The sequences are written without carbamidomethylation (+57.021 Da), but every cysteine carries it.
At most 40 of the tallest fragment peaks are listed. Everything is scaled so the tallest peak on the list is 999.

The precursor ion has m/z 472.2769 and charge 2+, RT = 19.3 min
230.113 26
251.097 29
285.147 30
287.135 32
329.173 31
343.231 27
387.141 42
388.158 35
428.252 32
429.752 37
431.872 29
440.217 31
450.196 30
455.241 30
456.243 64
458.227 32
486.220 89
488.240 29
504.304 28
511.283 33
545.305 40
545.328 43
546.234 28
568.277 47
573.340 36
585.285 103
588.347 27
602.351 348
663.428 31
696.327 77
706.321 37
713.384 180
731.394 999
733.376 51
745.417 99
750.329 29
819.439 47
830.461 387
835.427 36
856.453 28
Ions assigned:
545.328: y5
602.351: y6
731.394: y7
830.461: y8
713.384: y7-18
Top candidate: IVEGAEVVK (99%)
Formula: C42H74N10O14
Theoretical neutral mass: 942.5386 Da
Precursor error: +0.7 ppm
Explained intensity: 58%
Bonds covered: 4 of 8
Protein's organism: Caulobacter vibrioides
Observed mass: 942.539 Da
Order taken from the database: A5-K9

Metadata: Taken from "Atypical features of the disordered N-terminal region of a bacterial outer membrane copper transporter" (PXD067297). Sampled organism(s): Caulobacter vibrioides NA1000. Experimental condition: strain: NA1000; medium: PYE. The enzyme used for digestion was trypsin. Mass spectrometer used: timsTOF Pro.